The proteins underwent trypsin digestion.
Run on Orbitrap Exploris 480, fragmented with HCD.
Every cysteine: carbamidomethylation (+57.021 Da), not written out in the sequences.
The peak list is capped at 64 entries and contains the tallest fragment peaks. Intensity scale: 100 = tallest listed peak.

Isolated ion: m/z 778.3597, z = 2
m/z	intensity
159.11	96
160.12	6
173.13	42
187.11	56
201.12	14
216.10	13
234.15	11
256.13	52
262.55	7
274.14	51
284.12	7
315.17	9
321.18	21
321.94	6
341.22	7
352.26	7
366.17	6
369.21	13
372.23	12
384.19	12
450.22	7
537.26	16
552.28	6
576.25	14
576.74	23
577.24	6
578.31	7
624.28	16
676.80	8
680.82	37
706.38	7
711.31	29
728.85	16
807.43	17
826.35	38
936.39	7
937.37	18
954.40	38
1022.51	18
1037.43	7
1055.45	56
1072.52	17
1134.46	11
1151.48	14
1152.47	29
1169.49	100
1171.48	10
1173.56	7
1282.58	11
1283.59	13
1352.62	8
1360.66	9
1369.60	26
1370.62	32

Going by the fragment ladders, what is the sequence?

With m/z 778.3597 and charge 2+, the precursor has a neutral mass of 1554.705 Da.

The y ions, taken from the C-terminus, build up from water plus a proton (19.018):
y2 234.15: +215.13 = possibly K + S
y3 321.18: +87.03 = S
y4 450.22: +129.04 = E
y5 537.26: +87.04 = S
y6 624.28: +87.02 = S
y7 711.31: +87.03 = S
y8 826.35: +115.04 = D
y9 954.40: +128.05 = Q
y10 1055.45: +101.05 = T
y11 1169.49: +114.04 = N
y12 1282.58: +113.09 = L/I
y13 1369.60: +87.02 = S
Difference between MH+ and the last y ion: 186.11 = possibly S + V

Starting from a proton (1.007), the b series reads from the N-terminus:
b2 187.11: +186.10 = possibly S + V
b3 274.14: +87.03 = S

What the steps support is [186.10 Da]SLNTQDSSSES[215.13 Da]; they leave the rest open. Read L as L or I.

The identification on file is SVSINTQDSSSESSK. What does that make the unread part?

The gap of 186.10 is SV, calculated 186.100.
The gap of 215.13 is SK, calculated 215.127.
Calculated mass 1554.701 Da; observed 1554.705 Da.

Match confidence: 0.99
Fragment ions: y11 = 1169.49 | a2 = 159.11 | b2 = 187.11 | y10 = 1055.45 | b3-H2O = 256.13 | b3 = 274.14 | int(SI-CO) = 173.13 | y9 = 954.40 | y8 = 826.35 | y11-NH3 = 1152.47 | y7 = 711.31 | y13 = 1369.60 | y11-NH3++ = 576.74 | y3 = 321.18 | y9-NH3 = 937.37 | y5 = 537.26 | y6 = 624.28 | int(SI) = 201.12 | y11-H2O = 1151.48 | y11-H2O++ = 576.25 | int(NT) = 216.10 | b4-H2O = 369.21 | y12 isotope = 1283.59 | y2 = 234.15 | y12 = 1282.58 | int(SIN) = 315.17 | y13-NH3++ = 676.80 | y10-H2O = 1037.43 | y4 = 450.22 | y9-H2O = 936.39